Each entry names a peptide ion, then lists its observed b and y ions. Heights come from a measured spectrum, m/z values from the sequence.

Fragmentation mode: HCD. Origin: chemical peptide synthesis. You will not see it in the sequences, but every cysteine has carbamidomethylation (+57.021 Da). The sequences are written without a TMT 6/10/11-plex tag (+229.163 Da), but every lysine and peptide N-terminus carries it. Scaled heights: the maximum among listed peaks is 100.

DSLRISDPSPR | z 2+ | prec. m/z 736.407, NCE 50
175.119, 53 = y1
272.172, 34 = y2
345.197, 33 = b1
359.204, 9 = y3
432.229, 34 = b2
451.269, 1 = b6(2+)
456.257, 100 = y4
508.782, 3 = b7(2+)
545.313, 16 = b3
701.414, 6 = b4
901.530, 2 = b6
1016.557, 4 = b7

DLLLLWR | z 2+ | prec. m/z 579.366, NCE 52
175.119, 54 = y1
345.197, 86 = b1
361.198, 12 = y2
458.281, 100 = b2
474.282, 6 = y3
571.365, 91 = b3
587.366, 3 = y4
684.449, 19 = b4
700.450, 3 = y5
797.533, 1 = b5
813.535, 10 = y6

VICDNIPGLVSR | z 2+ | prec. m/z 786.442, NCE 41
175.119, 52 = y1
262.151, 14 = y2
329.239, 100 = b1
361.219, 7 = y3
442.323, 36 = b2
474.303, 5 = y4
531.325, 5 = y5
602.353, 14 = b3
628.378, 60 = y6
717.380, 67 = b4
741.462, 15 = y7
831.423, 83 = b5
855.505, 77 = y8
944.507, 28 = b6
970.532, 10 = y9
1098.582, 9 = b8
1130.562, 18 = y10
1211.666, 2 = b9
1243.646, 23 = y11

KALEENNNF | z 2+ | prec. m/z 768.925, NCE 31
166.086, 2 = y1
280.129, 7 = y2
394.172, 2 = y3
450.800, 18 = b4(2+)
508.215, 1 = y4
515.321, 25 = b5(2+)
572.342, 36 = b6(2+)
587.428, 15 = b1
629.364, 73 = b7(2+)
637.258, 1 = y5
658.465, 7 = b2
686.385, 100 = b8(2+)
771.549, 13 = b3
900.592, 17 = b4
950.421, 1 = y8
1029.635, 16 = b5
1143.677, 17 = b6
1257.720, 13 = b7

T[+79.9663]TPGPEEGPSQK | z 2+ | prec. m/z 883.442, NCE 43
376.276, 86 = y1
411.184, 38 = b1
437.745, 2 = y6(2+)
504.334, 36 = y2
512.232, 3 = b2
550.793, 6 = y8(2+)
591.366, 16 = y3
627.830, 14 = y10(2+)
688.419, 70 = y4
745.441, 100 = y5
874.483, 32 = y6
1003.526, 7 = y7
1100.578, 24 = y8
1157.600, 18 = y9
1254.653, 31 = y10
1355.700, 4 = y11

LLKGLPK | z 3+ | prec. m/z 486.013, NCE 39
237.168, 4 = y2(2+)
343.254, 26 = b1
376.276, 10 = y1
407.302, 14 = b3(2+)
435.812, 29 = b4(2+)
456.338, 13 = b2
473.328, 100 = y2
492.355, 57 = b5(2+)
500.850, 21 = y5(2+)
540.881, 2 = b6(2+)
557.392, 47 = y6(2+)
586.413, 4 = y3
643.434, 22 = y4
813.596, 2 = b3
870.618, 5 = b4
983.702, 8 = b5

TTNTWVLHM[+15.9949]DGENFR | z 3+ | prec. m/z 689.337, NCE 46
175.119, 41 = y1
322.187, 10 = y2
331.218, 27 = b1
432.266, 27 = b2
436.230, 19 = y3
546.308, 78 = b3
565.273, 2 = y4
622.294, 66 = y5
647.356, 100 = b4
737.321, 18 = y6
833.435, 31 = b5
932.504, 11 = b6
1045.588, 3 = b7

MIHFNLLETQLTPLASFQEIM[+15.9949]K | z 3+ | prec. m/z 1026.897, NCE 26
376.276, 15 = y1
436.736, 5 = b5(2+)
474.295, 3 = b2
493.278, 18 = b6(2+)
523.311, 18 = y2
549.820, 15 = b7(2+)
611.354, 5 = b3
614.341, 44 = b8(2+)
636.395, 13 = y3
656.363, 18 = y9(2+)
664.865, 26 = b9(2+)
704.889, 74 = y10(2+)
728.895, 100 = b10(2+)
755.413, 21 = y11(2+)
758.422, 5 = b4
765.438, 15 = y4
785.437, 92 = b11(2+)
835.961, 90 = b12(2+)
884.487, 5 = b13(2+)
893.496, 18 = y5
941.029, 8 = b14(2+)
976.547, 15 = b15(2+)
985.549, 8 = b6
1020.063, 3 = b16(2+)
1040.565, 13 = y6
1098.633, 13 = b7
1127.597, 28 = y7
1198.634, 13 = y8
1222.148, 5 = b19(2+)
1227.676, 10 = b8
1311.718, 5 = y9
1328.723, 3 = b9
1408.771, 67 = y10
1456.782, 3 = b10
1509.818, 15 = y11
1569.866, 5 = b11
1622.902, 5 = y12
1670.914, 5 = b12